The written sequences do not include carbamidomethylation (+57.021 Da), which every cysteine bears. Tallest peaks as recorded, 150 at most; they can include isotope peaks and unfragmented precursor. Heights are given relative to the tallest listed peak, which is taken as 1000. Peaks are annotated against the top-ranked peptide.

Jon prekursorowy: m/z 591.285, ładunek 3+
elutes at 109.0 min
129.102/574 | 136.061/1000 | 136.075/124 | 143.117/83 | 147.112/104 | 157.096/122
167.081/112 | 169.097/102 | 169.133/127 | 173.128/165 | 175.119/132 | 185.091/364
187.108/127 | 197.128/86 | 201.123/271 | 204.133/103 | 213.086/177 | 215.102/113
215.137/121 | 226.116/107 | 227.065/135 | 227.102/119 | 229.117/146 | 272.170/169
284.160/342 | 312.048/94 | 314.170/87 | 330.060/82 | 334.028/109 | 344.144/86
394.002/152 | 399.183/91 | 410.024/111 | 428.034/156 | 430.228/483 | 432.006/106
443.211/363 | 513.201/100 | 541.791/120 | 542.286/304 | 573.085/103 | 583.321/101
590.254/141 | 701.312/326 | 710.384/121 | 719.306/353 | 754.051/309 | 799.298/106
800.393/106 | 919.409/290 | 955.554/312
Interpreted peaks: y1 +K at 147.112, y2 +G at 204.133, y4 +PE at 430.228, y6 +EC at 719.306, y8 +SL at 919.409, b2 +VD at 215.102, b3 +V at 314.170, b4 +E at 443.211, b5 +V at 542.286, y1-H2O at 129.102, a2 at 187.108, int(DVE) at 344.144, int(PDVS) at 399.183
Peptide matches:
1) VDVEVPDVSLECPEGK | 99%
Modifications: only the fixed ones | Calculated monoisotopic mass: 1770.8346 Da | Matched intensity: 32% | Backbone bonds with an ion: 9 of 15 | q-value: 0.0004 | Neutral mass: 1770.833 Da | Order not fixed by the main ion series: V1-D2, P6-V8, S9-L10, E11-C12, P13-E14

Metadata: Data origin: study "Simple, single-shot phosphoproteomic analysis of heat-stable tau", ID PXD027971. Species in the dataset: Macaca mulatta and Rattus norvegicus. Experimental condition: material: dorsolateral prefrontal cortex; time: 7 years of age; age group: young; extract: heat-stable fraction, TiO2 phosphopeptide enrichment. The peptides come from proteins digested with trypsin. Measured on Q Exactive.